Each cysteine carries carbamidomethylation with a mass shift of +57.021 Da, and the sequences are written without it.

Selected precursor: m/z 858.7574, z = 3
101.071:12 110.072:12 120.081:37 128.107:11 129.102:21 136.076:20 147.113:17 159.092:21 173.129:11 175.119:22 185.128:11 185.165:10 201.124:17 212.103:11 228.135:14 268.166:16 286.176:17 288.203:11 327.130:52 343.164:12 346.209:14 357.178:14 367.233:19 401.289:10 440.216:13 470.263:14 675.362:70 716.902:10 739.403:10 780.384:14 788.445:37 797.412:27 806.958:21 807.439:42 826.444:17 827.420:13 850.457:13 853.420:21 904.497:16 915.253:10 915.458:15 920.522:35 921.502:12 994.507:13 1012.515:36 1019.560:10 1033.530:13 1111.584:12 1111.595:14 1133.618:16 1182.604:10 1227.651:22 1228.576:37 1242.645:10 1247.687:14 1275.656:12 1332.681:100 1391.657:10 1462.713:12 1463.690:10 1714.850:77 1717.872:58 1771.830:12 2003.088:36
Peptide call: RPVGDTLSWVAN[Deamidated]DEETECILLR
Conf.: tentative, 55%
Alternatives: RPVGDTLSWVANDEETECILLR isolated at M+1 - tentative, 40%
From protein: Protein Mis18-alpha (MIS18A, E1BQA3)
Protein positions: 62-83
Organism: Gallus gallus
Neutral mass: 2573.250 Da
Peak annotations (best match):
- imm. W, 159.092
- y(1), 175.119
- y(2), 288.203
- y(3), 401.289
- b(7), 739.403
- b(8), 826.444
- y(7), 904.497
- b(9)-18, 994.507
- b(9), 1012.515
- y(8), 1033.530
- b(10), 1111.584
- b(11), 1182.604
- y(12), 1463.690
- b(16), 1771.830

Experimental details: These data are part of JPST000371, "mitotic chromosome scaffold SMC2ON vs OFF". The sample derives from Gallus gallus. The sample: material: mitotic chromosome scaffold; silac mix: SMC2 on versus SMC2 off. Protease used: trypsin. The peptides were measured on LTQ Orbitrap Velos.